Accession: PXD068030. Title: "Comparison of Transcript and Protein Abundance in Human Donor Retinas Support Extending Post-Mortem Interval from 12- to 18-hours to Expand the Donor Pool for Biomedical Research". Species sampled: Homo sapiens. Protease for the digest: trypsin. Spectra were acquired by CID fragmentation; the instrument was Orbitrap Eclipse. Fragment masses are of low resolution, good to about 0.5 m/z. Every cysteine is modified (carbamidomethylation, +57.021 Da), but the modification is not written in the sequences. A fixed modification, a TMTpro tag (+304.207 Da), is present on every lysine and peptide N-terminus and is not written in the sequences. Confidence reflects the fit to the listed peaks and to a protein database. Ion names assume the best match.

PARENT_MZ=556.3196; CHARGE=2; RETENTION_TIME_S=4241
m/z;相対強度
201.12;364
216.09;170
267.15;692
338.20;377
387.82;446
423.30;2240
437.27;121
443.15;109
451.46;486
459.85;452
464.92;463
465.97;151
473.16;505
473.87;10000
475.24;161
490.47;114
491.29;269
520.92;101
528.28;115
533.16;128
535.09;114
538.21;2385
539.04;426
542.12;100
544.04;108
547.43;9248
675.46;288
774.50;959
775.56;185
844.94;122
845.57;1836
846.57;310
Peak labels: 267.15: y2 +TF, 338.20: y3 +A, 675.46: b4, 774.50: b5 +V, 845.57: b6 +A, 491.29: y5-NH3, 547.43: precursor-H2O²⁺, 775.56: b5+i, 846.57: b6+i
Top hit: VAEAVATF
ID confidence: 99%
Source protein: Protein phosphatase methylesterase 1 (PPME1, Q9Y570) | Residues: 359-366 | Observed mass: 1110.625 Da | Cleavage: one end was not made by the enzyme | Residues whose order the peaks leave open: V1-A4, T7-F8